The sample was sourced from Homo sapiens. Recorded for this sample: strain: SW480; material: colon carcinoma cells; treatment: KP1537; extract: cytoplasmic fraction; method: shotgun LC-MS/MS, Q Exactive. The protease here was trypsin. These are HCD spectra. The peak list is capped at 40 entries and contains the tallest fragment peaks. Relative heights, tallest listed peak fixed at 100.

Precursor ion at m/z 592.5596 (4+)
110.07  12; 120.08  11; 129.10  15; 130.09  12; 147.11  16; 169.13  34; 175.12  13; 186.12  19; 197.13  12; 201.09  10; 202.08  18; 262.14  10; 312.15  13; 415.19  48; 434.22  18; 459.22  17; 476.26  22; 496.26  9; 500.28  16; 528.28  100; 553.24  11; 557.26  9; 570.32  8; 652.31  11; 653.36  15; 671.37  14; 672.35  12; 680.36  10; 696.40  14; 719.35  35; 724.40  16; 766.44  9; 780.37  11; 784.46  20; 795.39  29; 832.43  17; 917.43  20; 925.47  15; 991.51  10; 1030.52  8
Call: REEIPVSNVAELLHQVSMGMK 0.99
PTMs: none
Formula: C101H171N29O32S2
Calculated monoisotopic mass: 2366.2086 Da
Explained intensity: 60%
Protein match: Tyrosine-protein kinase ZAP-70 (ZAP70, P43403)
Protein positions: 430-450
Observed mass: 2366.209 Da
Residues whose order the peaks leave open: R1-E3, P5-V6, S7-N8, A10-L12, S17-M20
Annotated peaks:
m/z 528.28: b4
m/z 415.19: b3
m/z 169.13: int(PV-CO)
m/z 917.43: y8
m/z 202.08: int(SN)
m/z 459.22: y8^2
m/z 500.28: a4
m/z 724.40: b6
m/z 147.11: y1
m/z 925.47: b8
m/z 129.10: y1-H2O
m/z 696.40: a6
m/z 197.13: int(PV)
m/z 130.09: y1-NH3
m/z 110.07: imm H
m/z 672.35: y12^2
m/z 780.37: y7
m/z 553.24: y5
m/z 652.31: y6
m/z 201.09: int(AE)
m/z 1030.52: y9